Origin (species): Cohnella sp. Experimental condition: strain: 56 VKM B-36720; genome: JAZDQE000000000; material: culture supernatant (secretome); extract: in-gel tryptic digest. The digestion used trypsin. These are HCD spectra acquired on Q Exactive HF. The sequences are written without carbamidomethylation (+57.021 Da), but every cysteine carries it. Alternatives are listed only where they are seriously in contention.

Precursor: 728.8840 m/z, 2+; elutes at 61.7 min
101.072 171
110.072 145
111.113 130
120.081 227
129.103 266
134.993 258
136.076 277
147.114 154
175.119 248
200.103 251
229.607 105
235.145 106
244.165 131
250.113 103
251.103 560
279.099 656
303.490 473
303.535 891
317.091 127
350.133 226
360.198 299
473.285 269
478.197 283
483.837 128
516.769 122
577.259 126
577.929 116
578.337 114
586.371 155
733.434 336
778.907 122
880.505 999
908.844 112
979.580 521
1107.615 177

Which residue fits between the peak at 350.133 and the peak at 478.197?
The separation is 128.064, consistent with glutamine (Q) at residue mass 128.059.

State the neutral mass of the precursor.
Subtract 1.00728 from the m/z and multiply the result by 2: 1455.753 Da.

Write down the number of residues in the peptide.
Residue count: 12.

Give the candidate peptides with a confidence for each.
#1 DYAQVFFIIGQR [99%]

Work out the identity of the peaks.
| m/z | ion |
|---|---|
| 101.072 | imm Q |
| 120.081 | imm F |
| 136.076 | imm Y |
| 175.119 | y1 |
| 200.103 | internal-AQ |
| 251.103 | a2 |
| 279.099 | b2 |
| 350.133 | b3 |
| 360.198 | y3 |
| 473.285 | y4 |
| 478.197 | b4 |
| 577.259 | b5 |
| 586.371 | y5 |
| 733.434 | y6 |
| 880.505 | y7 |
| 979.580 | y8 |
| 1107.615 | y9 |

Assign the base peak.
The signal at m/z 880.505 corresponds to y7, namely the last 7 residues (FFIIGQR), charge 1+.

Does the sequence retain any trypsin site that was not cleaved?
No missed cleavages.

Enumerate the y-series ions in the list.
y1, y3, y4, y5, y6, y7, y8 and y9.

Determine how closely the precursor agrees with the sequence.
Calculated m/z 728.8828 implies an error of +1.6 ppm.